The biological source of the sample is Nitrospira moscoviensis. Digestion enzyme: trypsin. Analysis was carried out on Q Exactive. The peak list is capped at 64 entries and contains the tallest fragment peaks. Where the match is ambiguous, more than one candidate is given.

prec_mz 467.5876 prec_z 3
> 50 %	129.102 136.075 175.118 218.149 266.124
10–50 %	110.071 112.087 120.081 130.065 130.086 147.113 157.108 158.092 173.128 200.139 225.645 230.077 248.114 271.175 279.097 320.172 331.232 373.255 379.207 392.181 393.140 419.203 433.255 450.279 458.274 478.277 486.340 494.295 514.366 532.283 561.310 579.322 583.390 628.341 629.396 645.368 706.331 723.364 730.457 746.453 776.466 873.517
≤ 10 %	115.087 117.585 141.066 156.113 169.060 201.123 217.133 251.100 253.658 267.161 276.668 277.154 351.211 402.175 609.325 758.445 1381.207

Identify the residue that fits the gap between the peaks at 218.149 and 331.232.
Between the peaks lies a gap of 113.083, matching leucine or isoleucine (L/I), for which the residue mass is 113.084.

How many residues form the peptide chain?
13 residues in total.

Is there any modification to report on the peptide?
Nope.

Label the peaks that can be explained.
147.113: y1
218.149: y2
331.232: y3
494.295: y4
609.325: y5
723.364: y6
266.124: b3
379.207: b4
478.277: b5
579.322: b6
129.102: y1-H2O
130.086: y1-NH3
200.139: y2-H2O
201.123: y2-NH3
706.331: y6-NH3
628.341: y11-NH3++
248.114: b3-H2O
561.310: b6-H2O
351.211: a4
450.279: a5
392.181: internal-DYL
393.140: internal-NDY
110.071: Imm-H
136.075: Imm-Y

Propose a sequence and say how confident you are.
  GAHLVTVNDYLAK - 99%
Probably co-isolated: ANDDLKYPLVVR/3 at m/z 468.26, with y1 175.118, y3 373.255, y4 486.340, y5 583.390, y6 746.453